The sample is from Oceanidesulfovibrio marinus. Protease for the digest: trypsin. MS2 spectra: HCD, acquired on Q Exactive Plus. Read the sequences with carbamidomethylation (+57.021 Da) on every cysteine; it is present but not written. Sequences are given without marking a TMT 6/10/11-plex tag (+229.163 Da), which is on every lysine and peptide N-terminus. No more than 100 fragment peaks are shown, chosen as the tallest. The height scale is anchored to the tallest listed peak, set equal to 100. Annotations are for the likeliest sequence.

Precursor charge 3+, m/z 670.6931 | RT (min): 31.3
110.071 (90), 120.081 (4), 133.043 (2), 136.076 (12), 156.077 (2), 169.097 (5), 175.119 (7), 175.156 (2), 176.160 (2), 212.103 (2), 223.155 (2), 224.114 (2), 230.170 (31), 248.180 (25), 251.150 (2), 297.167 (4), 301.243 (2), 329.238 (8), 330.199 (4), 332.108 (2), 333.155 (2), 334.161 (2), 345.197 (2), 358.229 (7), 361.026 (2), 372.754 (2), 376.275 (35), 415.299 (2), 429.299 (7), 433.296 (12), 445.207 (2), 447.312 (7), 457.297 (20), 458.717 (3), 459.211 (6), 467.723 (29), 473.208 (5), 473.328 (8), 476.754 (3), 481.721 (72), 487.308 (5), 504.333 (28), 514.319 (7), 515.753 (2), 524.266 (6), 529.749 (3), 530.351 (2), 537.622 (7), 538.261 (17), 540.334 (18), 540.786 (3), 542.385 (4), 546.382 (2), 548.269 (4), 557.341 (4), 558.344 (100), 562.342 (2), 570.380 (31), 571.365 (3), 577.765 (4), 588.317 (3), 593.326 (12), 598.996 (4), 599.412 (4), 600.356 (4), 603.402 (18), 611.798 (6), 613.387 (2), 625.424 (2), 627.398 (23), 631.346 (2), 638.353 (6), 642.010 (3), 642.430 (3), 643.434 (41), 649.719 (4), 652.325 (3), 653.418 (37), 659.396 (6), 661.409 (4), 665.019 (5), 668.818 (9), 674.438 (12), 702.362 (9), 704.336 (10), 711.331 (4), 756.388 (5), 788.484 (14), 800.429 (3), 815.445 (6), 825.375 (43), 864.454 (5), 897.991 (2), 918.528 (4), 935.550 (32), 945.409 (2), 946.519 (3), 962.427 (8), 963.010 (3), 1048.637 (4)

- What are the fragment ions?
  y1+ +K	376.28
y2+ +Q	504.33
y3+ +V	603.40
y4+ +A	674.44
y5+ +N	788.48
y6+ +F	935.55
y7+ +I	1048.64
b3+ +CGT	548.27
b4+ +Y	711.33
b5+ +N	825.38
b6+ +H	962.43
b6++	481.72
b7++ +I	538.26
b8++ +F	611.80
b9++ +N	668.82
b10++ +A	704.34
y2-NH3+	487.31
y6-NH3+	918.53
b6-NH3+	945.41
b6-NH3++	473.21
b7-NH3++	529.75
prec-NH3+++	665.02
int HI-CO	223.16
int HI	251.15
int FNA	333.16
H immonium	110.07
F immonium	120.08
C(cam) immonium	133.04
Y immonium	136.08
intact tag	230.17

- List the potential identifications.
  CGTYNHIFNAVQK
ID confidence: very strong
Other candidates: none

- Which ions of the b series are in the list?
  b3, b4, b5, b6, b7, b8, b9 and b10.

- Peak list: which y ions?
  y1, y2, y3, y4, y5, y6 and y7.